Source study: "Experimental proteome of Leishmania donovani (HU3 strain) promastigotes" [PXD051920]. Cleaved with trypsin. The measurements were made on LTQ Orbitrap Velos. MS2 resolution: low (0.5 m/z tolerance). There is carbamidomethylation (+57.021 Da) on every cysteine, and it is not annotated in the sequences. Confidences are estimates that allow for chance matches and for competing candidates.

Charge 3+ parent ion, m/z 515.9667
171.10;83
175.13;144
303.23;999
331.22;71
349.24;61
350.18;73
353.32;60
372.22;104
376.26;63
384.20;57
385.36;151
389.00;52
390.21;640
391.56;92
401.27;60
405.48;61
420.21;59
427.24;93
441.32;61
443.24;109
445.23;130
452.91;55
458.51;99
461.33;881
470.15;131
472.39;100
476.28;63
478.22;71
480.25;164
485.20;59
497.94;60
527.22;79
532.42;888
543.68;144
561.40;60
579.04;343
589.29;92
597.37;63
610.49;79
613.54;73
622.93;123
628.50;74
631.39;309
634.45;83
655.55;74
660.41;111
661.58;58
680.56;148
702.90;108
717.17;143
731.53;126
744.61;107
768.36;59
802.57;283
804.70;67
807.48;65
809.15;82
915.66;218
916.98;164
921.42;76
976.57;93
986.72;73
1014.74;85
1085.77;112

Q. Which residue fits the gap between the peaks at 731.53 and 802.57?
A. Observed difference: 71.04. Matching residue: alanine (A). Residue mass: 71.04.

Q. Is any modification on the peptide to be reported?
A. No modification to report.

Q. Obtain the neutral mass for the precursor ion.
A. Taking the proton mass 1.00728 off the m/z and then multiplying by 3 gives 1544.878 Da.

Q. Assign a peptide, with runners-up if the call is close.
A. LGAYALAAAIVAASGAR (0.99)

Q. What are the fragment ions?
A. 175.13 = y1 | 303.23 = y3 | 390.21 = y4 | 461.33 = y5 | 532.42 = y6 | 631.39 = y7 | 744.61 = y8 | 717.17 = y16 2+ | 171.10 = b2 | 476.28 = b5 | 589.29 = b6 | 660.41 = b7 | 731.53 = b8 | 802.57 = b9 | 915.66 = b10 | 458.51 = b10 2+ | 1014.74 = b11 | 1085.77 = b12 | 543.68 = b12 2+ | 579.04 = b13 2+ | 561.40 = a6 | 661.58 = b7 M+1